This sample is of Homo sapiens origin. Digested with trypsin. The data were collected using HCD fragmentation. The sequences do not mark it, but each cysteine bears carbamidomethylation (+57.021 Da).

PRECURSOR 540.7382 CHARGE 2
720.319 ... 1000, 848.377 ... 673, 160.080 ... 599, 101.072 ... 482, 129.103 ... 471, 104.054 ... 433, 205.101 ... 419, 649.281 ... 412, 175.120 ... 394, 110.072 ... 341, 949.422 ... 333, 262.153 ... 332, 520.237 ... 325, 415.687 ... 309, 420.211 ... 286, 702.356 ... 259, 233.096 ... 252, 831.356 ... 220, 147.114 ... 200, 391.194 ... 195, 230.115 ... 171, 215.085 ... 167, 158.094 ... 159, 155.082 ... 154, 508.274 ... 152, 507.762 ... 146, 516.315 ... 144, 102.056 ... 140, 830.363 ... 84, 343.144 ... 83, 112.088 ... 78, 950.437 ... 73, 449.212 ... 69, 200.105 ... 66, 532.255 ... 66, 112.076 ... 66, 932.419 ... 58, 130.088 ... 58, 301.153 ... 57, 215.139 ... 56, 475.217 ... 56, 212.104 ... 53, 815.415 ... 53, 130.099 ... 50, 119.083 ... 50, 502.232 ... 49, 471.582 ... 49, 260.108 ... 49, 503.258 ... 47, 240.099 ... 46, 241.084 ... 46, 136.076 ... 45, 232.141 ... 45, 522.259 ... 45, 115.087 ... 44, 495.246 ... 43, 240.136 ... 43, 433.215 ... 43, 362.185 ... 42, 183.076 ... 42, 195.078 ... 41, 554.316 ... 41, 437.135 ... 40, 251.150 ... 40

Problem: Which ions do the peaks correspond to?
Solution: y1 = 175.120, y2 = 262.153, y3 = 391.194, y4 = 520.237, y5 = 649.281, y6 = 720.319, y7 = 848.377, y8 = 949.422, y8++ = 475.217, b2 = 233.096, y1-NH3 = 158.094, y4-H2O = 502.232, y7-H2O = 830.363, y7-NH3 = 831.356, y7-H2O++ = 415.687, b2-H2O = 215.085, b3-H2O = 343.144, a2 = 205.101, int(QA) = 200.105, int(TQ-H2O) = 212.104, int(TQ) = 230.115, int(TQA) = 301.153, imm(Q) = 101.072, imm(E) = 102.056, imm(M) = 104.054, imm(R-NH3) = 112.088

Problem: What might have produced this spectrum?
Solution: MTQAEEESR
Probability correct: 0.99

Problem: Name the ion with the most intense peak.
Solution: Peak m/z 720.319 -> y6: the last 6 residues (AEEESR), charge 1+.

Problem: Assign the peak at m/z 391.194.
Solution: Identity of m/z 391.194: y3 - the last 3 residues (ESR), charge 1+.

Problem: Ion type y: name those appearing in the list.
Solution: y1, y2, y3, y4, y5, y6, y7 and y8.

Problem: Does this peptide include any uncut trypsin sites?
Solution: The peptide contains none.